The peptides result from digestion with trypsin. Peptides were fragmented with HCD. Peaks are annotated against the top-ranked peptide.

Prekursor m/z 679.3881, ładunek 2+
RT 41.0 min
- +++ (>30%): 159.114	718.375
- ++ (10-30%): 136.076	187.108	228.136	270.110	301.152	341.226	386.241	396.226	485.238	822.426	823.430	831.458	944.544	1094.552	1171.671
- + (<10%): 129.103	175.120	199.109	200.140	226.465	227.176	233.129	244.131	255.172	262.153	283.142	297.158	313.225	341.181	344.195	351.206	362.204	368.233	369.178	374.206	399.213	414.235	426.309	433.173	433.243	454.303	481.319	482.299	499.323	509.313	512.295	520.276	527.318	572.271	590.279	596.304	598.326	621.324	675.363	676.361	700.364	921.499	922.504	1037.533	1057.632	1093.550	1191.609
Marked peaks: 362.204 [y3 +QSK]; 433.243 [y4 +A]; 520.276 [y5 +S]; 621.324 [y6 +T]; 718.375 [y7 +P]; 831.458 [y8 +L]; 944.544 [y9 +L]; 1057.632 [y10 +I]; 1171.671 [y12 +GG]; 187.108 [b2 +SV]; 244.131 [b3 +G]; 301.152 [b4 +G]; 414.235 [b5 +I]; 527.318 [b6 +L]; 129.103 [y1-H2O]; 344.195 [y3-H2O]; 700.364 [y7-H2O]; 283.142 [b4-H2O]; 396.226 [b5-H2O]; 509.313 [b6-H2O]; 159.114 [a2]; 386.241 [a5]; 499.323 [a6]; 199.109 [internal PT]; 227.176 [internal IL]; 228.136 [internal GGI]; 485.238 [internal PTSAQ]; 572.271 [internal PTSAQS]
First choice: SVGGILLPTSAQSK
P(correct): 0.99
Molecular formula: C59H104N16O20 | Monoisotopic mass: 1356.7613 Da | Precursor error: +0.3 ppm | Intensity explained: 61% | Precursor neutral mass: 1356.762 Da | Residues whose order the peaks leave open: S1-V2, Q12-K14